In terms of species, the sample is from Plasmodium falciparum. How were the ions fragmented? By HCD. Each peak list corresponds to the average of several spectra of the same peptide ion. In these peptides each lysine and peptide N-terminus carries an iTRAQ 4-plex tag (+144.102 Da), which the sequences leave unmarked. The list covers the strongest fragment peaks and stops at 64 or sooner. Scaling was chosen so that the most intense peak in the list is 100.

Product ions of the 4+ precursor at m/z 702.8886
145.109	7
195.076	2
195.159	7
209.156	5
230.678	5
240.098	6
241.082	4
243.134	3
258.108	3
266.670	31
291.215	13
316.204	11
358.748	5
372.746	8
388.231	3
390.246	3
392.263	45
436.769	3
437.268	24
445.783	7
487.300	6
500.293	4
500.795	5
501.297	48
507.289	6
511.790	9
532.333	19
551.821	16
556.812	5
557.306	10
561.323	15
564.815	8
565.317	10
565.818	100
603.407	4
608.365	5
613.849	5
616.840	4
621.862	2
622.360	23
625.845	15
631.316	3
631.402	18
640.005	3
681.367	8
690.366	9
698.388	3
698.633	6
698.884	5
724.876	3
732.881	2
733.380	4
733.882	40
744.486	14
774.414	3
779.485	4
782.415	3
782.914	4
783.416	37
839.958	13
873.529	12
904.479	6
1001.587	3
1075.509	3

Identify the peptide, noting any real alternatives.
KDVIEQEIVSEEVNEKDTK [99%]

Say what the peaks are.
565.818 [b7++]; 501.297 [b6++]; 392.263 [y2+]; 733.882 [y10++]; 783.416 [y11++]; 266.670 [b2++]; 437.268 [b5++]; 622.360 [b8++]; 532.333 [b2+]; 631.402 [b3+]; 625.845 [y8++]; 561.323 [y7++]; 744.486 [b4+]; 291.215 [y1+]; 839.958 [y12++]; 873.529 [b5+]; 316.204 [b3++]; 557.306 [b7-NH3++]; 690.366 [y9++]; 511.790 [y6++]; 681.367 [y9-H2O++]; 372.746 [b4++]; 145.109 [whole tag]; 240.098 [int EQ-H2O]; 698.633 [precursor-NH3++++]; 904.479 [y13++]; 507.289 [y3+]; 698.884 [precursor-NH3++++ iso1]; 556.812 [b7-H2O++]; 613.849 [b8-NH3++]; 209.156 [b1++]; 779.485 [y4+]; 603.407 [a3+]; 616.840 [y8-H2O++]; 774.414 [y11-H2O++]; 698.388 [precursor-H2O++++]; 390.246 [y4++]; 724.876 [y10-H2O++]; 1001.587 [b6+]; 631.316 [int NEKD]; 258.108 [int EQ]; 388.231 [int KD]; 243.134 [int IE]

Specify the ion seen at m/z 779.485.
m/z 779.485: y4+, the last 4 residues (KDTK), charge 1+.

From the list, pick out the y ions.
y1, y2, y3, y4, y6, y7, y8, y9, y10, y11, y12 and y13.

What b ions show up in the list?
b1, b2, b3, b4, b5, b6, b7 and b8.